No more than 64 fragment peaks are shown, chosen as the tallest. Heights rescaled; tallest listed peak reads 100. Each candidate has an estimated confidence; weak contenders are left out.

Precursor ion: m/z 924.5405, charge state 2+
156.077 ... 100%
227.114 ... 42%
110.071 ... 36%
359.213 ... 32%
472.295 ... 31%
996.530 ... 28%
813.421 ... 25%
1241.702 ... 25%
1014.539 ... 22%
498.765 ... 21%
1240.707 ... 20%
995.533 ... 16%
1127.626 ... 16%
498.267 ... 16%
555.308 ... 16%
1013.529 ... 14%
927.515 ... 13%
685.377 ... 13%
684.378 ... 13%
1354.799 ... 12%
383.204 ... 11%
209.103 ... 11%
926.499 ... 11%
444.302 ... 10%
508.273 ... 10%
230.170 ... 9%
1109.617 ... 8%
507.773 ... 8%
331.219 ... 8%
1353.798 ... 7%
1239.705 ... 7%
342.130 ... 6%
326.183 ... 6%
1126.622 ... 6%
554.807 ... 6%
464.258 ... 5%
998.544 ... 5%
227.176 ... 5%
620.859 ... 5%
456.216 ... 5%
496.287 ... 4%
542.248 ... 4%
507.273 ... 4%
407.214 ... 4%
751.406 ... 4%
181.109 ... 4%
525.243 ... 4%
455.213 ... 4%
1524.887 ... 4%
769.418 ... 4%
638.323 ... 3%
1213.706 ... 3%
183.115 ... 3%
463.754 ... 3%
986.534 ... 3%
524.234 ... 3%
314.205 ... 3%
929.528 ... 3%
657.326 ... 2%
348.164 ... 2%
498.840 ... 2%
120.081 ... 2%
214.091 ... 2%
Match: [+229.1629]-EIPDEISILLLGVAH
Reliability: 99%
Chemical formula: C82[13C]4H143N18[15N]O25 | Monoisotopic mass: 1847.0607 Da | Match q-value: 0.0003 | Measured neutral mass: 1847.066 Da | Order not shown by the fragments: P3-D4
Fragment assignments:
110.071	imm(H)
156.077	y1
209.103	y2-H2O
227.114	y2
227.176	int. IL
230.170	tag ion
314.205	int. ISI
326.183	y3
331.219	a1
342.130	int. PDE
359.213	b1
383.204	y4
444.302	a2
455.213	int. IPDE
472.295	b2
496.287	y5
542.248	int. PDEIS
684.378	b4
813.421	b5
926.499	b6
995.533	b7-H2O
1013.529	b7
1126.622	b8
1239.705	b9

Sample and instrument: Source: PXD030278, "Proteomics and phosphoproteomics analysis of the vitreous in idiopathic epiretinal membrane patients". The sample was sourced from Homo sapiens. Protease for the digest: trypsin. Instrument = Orbitrap Exploris 480; fragmentation = HCD.